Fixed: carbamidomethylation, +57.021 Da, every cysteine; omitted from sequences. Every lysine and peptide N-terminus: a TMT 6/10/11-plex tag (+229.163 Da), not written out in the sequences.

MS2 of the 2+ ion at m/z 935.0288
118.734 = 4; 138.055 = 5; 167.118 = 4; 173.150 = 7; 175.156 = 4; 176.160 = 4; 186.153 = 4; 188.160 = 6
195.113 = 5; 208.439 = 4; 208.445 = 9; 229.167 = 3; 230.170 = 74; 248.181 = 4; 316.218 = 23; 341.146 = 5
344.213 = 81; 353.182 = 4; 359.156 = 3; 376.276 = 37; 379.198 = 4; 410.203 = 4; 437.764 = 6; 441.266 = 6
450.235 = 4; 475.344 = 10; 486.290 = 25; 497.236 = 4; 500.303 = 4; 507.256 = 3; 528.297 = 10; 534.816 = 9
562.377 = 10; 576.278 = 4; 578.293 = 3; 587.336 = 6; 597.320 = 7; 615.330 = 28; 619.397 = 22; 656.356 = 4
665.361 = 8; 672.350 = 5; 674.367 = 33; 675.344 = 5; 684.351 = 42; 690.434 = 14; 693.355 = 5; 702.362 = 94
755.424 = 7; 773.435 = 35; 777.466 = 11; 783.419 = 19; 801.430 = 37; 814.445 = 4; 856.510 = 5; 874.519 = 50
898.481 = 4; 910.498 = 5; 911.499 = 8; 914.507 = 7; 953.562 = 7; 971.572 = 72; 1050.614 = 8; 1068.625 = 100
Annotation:
376.276	y1 +K
475.344	y2 +V
562.377	y3 +S
619.397	y4 +G
690.434	y5 +A
777.466	y6 +S
874.519	y7 +P
437.764	y7 2+
971.572	y8 +P
486.290	y8 2+
1068.625	y9 +P
534.816	y9 2+
344.213	b1 +N
441.266	b2 +P
528.297	b3 +S
615.330	b4 +S
702.362	b5 +S
801.430	b6 +V
898.481	b7 +P
856.510	y7-H2O
953.562	y8-H2O
1050.614	y9-H2O
597.320	b4-H2O
684.351	b5-H2O
783.419	b6-H2O
316.218	a1
500.303	a3
587.336	a4
674.367	a5
773.435	a6
167.118	int(PP-CO)
195.113	int(PP)
353.182	int(PPSA)
359.156	int(PSSS)
379.198	int(PPPS)
410.203	int(PPSAG)
450.235	int(PPPSA)
497.236	int(PPSAGS)
507.256	int(PPPSAG)
230.170	whole tag
Rank 1: NPSSSVPPPSAGSVK (very strong, 99%)
Precursor mass error: +1.1 ppm | Matched intensity: 88% | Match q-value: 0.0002 | Protein match: LIM domain only protein 7 (LMO7, Q8WWI1)

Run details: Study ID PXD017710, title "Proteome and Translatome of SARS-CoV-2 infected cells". Organism of origin: Homo sapiens. Conditions of this sample: run type: fraction series; material: cells; fraction: 5. The enzyme used for digestion was trypsin. Note that the data were acquired on Q Exactive HF with HCD fragmentation.